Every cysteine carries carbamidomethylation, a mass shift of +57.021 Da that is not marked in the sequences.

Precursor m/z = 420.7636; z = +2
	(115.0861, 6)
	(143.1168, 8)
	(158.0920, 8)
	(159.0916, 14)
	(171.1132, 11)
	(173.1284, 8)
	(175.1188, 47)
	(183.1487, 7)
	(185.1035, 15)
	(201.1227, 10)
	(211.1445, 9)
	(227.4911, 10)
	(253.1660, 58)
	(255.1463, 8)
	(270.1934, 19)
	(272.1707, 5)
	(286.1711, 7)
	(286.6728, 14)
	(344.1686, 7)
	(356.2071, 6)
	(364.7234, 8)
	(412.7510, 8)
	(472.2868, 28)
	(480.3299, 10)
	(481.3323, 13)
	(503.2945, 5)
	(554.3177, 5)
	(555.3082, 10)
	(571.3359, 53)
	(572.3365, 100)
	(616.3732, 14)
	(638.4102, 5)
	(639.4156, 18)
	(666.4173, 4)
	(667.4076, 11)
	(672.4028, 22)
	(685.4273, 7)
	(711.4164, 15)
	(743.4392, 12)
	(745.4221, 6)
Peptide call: RLKNGPR (likely) / LRKNGPR (long shot)
The peaks leave doubt about the order of one residue pair.
Observed mass: 839.513 Da
Peak identities for the first candidate: [(158.0920, "y1-NH3+"), (175.1188, "y1+"), (253.1660, "b2-NH3+"), (255.1463, "y2-NH3+"), (270.1934, "b2+"), (272.1707, "y2+"), (286.1711, "y5++"), (554.3177, "y5-NH3+"), (571.3359, "y5+"), (638.4102, "a6+"), (666.4173, "b6+")]

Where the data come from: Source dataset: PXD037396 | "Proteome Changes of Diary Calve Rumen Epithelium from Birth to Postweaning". The sample derives from Bos taurus. Sample conditions: strain: Holstein; material: rumen epithelium. Digestion of the proteins employed trypsin. Instrument: Q Exactive HF, HCD.